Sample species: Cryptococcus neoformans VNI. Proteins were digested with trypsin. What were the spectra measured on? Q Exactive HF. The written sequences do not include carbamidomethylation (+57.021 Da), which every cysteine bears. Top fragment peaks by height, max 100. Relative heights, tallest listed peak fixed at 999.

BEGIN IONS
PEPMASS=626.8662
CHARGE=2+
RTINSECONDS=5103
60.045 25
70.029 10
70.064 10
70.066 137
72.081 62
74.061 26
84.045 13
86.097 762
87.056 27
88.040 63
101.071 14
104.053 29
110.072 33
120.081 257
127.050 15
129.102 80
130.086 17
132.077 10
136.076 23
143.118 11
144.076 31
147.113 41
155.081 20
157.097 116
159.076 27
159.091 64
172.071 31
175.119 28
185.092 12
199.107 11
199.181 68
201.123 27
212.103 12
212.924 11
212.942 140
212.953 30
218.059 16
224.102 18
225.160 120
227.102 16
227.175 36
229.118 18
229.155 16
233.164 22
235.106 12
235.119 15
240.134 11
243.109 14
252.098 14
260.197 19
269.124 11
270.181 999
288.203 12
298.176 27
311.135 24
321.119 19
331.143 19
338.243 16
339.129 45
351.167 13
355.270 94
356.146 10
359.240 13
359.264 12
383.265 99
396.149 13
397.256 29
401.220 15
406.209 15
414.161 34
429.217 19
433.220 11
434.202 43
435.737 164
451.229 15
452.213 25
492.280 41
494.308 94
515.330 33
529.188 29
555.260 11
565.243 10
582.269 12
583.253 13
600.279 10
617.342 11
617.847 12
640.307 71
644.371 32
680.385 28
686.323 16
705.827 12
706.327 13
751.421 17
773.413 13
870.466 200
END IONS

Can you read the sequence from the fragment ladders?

Neutral mass 1251.718 Da (precursor m/z 626.8662, 2+).

The y series goes from the C-terminus, and its starting value is water plus a proton (19.018):
y1 175.119: +156.101 = R
y2 288.203: +113.084 = L/I
y3 359.240: +71.037 = A
y? 515.330: +156.090 = a gap that fits R, or G + V (order open)
y? 644.371: +129.041 = E
y? 773.413: +129.042 = E
y? 870.466: +97.053 = P
End of the y ladder to MH+: 382.26 = a stretch that the mass alone does not identify

b ladder as read from the N-terminus, with a proton (1.007) as the base:
b? 157.097: +156.090 = a gap that fits R, or G + V (order open)
b? 270.181: +113.084 = L/I
b? 383.265: +113.084 = L/I

So far the sequence reads [156.090]LLPEE[156.090]ALR, with masses in place of the unread parts. Read L as L or I.

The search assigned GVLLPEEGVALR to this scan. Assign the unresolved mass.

- GV: calculated 156.090, observed 156.090
- GV: calculated 156.090, observed 156.090
The peptide's calculated mass is 1251.719 Da.

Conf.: near certain
Fragment matches:
* 70.066 = imm. P
* 72.081 = imm. V
* 84.045 = imm. E-H2O
* 86.097 = imm. L/I
* 129.102 = a2
* 157.097 = b2
* 175.119 = y1
* 199.107 = internal PE-CO
* 199.181 = internal LL-CO
* 227.102 = internal PE
* 227.175 = internal LL
* 270.181 = b3
* 288.203 = y2
* 355.270 = a4
* 356.146 = internal PEE
* 359.240 = y3
* 383.265 = b4
* 435.737 = y8 2+
* 492.280 = y9 2+
* 515.330 = y5
* 644.371 = y6
* 773.413 = y7
* 870.466 = y8